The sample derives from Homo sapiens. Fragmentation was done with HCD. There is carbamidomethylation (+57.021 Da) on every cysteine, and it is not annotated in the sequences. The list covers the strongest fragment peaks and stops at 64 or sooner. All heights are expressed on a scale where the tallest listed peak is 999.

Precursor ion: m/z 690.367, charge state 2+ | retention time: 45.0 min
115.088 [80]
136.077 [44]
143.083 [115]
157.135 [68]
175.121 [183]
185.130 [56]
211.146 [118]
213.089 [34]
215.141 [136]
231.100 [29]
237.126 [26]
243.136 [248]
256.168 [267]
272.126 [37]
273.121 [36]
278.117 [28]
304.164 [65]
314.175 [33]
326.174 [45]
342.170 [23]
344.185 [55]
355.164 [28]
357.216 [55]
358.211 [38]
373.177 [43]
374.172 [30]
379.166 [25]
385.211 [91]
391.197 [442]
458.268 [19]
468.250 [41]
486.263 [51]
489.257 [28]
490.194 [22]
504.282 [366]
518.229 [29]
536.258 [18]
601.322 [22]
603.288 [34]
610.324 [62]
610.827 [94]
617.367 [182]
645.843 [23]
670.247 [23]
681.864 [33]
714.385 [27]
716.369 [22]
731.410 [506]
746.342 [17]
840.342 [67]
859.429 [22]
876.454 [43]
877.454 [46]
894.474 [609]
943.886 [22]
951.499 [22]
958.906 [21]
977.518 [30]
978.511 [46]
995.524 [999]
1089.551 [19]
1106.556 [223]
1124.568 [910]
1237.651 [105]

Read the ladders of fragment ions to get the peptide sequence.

Precursor: m/z 690.367; charge: 2+; neutral mass: 1378.719 Da.

Reading from the C-terminal end, the y series starts at water plus a proton (19.018):
y1 175.121: +156.103 = R
y2 304.164: +129.043 = E
y3 391.197: +87.033 = S
y4 504.282: +113.085 = L/I
y5 617.367: +113.085 = L/I
y6 731.410: +114.043 = N
y7 894.474: +163.064 = Y
y8 995.524: +101.050 = T
y9 1124.568: +129.044 = E
y10 1237.651: +113.083 = L/I
MH+ exceeds the last y ion by 142.08, corresponding to a mass that would fit A + A

b series, N-terminal end first, starting from the mass of a proton (1.007):
b2 143.083: +142.076 = a mass that would fit A + A
b3 256.168: +113.085 = L/I
b4 385.211: +129.043 = E
b5 486.263: +101.052 = T
b? 876.454: +390.191 = a stretch of undetermined residues

Combined: (142.076 Da)LETYNLLSER. These steps give only the mass of each gap. I and L are not distinguished.

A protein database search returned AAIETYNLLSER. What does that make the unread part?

AA weighs 142.074, for the gap of 142.076.
Peptide mass: 1378.709 Da (calculated).

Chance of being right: 99%
Annotated peaks: 115.088 = a2+, 136.077 = Y immonium, 143.083 = b2+, 157.135 = int(AI-CO), 175.121 = y1+, 185.130 = int(AI), 213.089 = int(ET-H2O), 215.141 = int(IE-CO), 231.100 = int(ET), 243.136 = int(IE), 256.168 = b3+, 278.117 = int(YN), 304.164 = y2+, 314.175 = int(AIE), 326.174 = int(IET-H2O), 344.185 = int(IET), 357.216 = a4+, 374.172 = y3-NH3+, 379.166 = int(TYN), 385.211 = b4+, 391.197 = y3+, 458.268 = a5+, 468.250 = b5-H2O+, 486.263 = b5+, 489.257 = y8-H2O++, 504.282 = y4+, 610.324 = y10-H2O++, 610.827 = y10-H2O++ M+1, 617.367 = y5+, 645.843 = y11-H2O++, 714.385 = y6-NH3+, 731.410 = y6+, 746.342 = b7-NH3+, 859.429 = b8-NH3+, 876.454 = b8+, 877.454 = y7-NH3+, 894.474 = y7+, 977.518 = y8-H2O+, 995.524 = y8+, 1106.556 = y9-H2O+, 1124.568 = y9+, 1237.651 = y10+